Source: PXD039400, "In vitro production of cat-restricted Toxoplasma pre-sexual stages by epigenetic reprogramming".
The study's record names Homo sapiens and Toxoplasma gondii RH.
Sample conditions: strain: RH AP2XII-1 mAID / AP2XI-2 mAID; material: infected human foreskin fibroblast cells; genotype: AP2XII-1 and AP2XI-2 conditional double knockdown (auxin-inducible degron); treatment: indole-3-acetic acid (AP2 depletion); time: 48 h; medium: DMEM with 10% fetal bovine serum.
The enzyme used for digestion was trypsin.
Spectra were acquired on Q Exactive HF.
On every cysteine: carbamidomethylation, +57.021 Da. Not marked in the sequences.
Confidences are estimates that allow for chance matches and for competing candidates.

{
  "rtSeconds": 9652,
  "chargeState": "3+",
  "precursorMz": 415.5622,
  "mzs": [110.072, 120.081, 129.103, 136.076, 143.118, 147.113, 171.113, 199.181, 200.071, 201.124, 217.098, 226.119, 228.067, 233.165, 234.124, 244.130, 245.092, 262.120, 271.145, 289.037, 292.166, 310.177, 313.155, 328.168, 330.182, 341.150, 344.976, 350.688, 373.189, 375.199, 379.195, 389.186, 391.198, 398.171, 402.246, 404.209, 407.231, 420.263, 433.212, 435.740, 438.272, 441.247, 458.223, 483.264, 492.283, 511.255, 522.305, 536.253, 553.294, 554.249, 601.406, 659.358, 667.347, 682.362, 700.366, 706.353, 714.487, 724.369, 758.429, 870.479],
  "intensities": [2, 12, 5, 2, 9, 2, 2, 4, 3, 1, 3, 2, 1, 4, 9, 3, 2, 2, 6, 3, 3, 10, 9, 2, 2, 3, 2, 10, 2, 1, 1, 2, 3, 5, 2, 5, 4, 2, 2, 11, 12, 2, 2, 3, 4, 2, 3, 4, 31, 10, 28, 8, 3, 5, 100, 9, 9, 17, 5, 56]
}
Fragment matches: y5 = 700.366; y7 = 870.479; y4 = 553.294; y3 = 438.272; F immonium = 120.081; y7^2 = 435.740; y2 = 310.177; y5^2 = 350.688; a2 = 234.124; int(IG-CO) = 143.118; y1-H2O = 129.103; y5-H2O = 682.362; y8^2 = 492.283; y6^2 = 407.231; int(FDK) = 391.198; int(DK) = 244.130; y2-H2O = 292.166; int(IG) = 171.113; int(GLFD) = 433.212; b2-NH3 = 245.092; y1 = 147.113; Y immonium = 136.076; b2 = 262.120; y3-H2O = 420.263; b3 = 375.199
Possible identities: {"NFIGLFDKYK": "very high, 99%"}
Modified residues: none; Chemical formula: C61H89N13O15; Theoretical neutral mass: 1243.6601 Da; Precursor mass error: +3.7 ppm; From protein: Peptidyl-prolyl cis-trans isomerase (BN1205_051860, B9PYI6); Location: 54-63; Residues the ladder does not order: N1-F2